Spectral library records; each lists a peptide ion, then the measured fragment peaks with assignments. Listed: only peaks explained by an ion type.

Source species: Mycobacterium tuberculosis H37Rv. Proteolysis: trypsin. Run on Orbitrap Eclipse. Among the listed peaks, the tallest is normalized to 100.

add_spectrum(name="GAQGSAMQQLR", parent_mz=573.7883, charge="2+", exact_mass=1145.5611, ms2=[(129.065, 15, "b2"), (158.092, 4, "y1-17"), (175.119, 28, "y1"), (257.127, 5, "b3"), (288.202, 9, "y2"), (314.146, 5, "b4"), (338.184, 5, "y5(2+)"), (384.151, 5, "b5-17"), (416.262, 14, "y3"), (500.754, 35, "y9-18(2+)"), (527.292, 7, "y4-17"), (544.319, 26, "y4"), (675.361, 36, "y5"), (746.398, 34, "y6"), (872.438, 8, "y8-18"), (890.452, 100, "y8"), (1001.487, 14, "y9-17"), (1018.509, 7, "y9")])
Probability correct: 0.99

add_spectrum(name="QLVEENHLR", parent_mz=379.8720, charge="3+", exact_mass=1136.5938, ms2=[(110.071, 38, "imm(H)"), (158.093, 7, "y1-17"), (175.119, 88, "y1"), (201.124, 29, "int. VE-28"), (213.135, 38, "y3(2+)"), (214.155, 14, "a2"), (223.155, 5, "int. HL-28"), (224.140, 45, "b2-18"), (225.123, 4, "b2-17"), (229.120, 13, "int. VE"), (251.150, 6, "int. HL"), (252.109, 8, "int. NH"), (261.643, 13, "y4-17(2+)"), (270.156, 13, "y4(2+)"), (271.178, 8, "y2-17"), (288.203, 100, "y2"), (323.208, 20, "b3-18"), (325.673, 23, "y5-18(2+)"), (326.168, 14, "y5-17(2+)"), (334.678, 5, "y5(2+)"), (373.869, 7, "precursor-18(3+)"), (390.195, 57, "y6-18(2+)"), (399.200, 12, "y6(2+)"), (408.237, 8, "y3-17"), (425.263, 44, "y3"), (448.735, 7, "y7(2+)"), (452.251, 16, "b4-18"), (522.279, 15, "y4-17"), (539.306, 48, "y4"), (581.289, 9, "b5-18"), (650.340, 10, "y5-18"), (651.322, 13, "y5-17"), (668.348, 59, "y5"), (695.336, 8, "b6-18"), (779.379, 13, "y6-18"), (780.368, 20, "y6-17"), (797.391, 62, "y6"), (896.457, 6, "y7")])
Probability correct: 0.99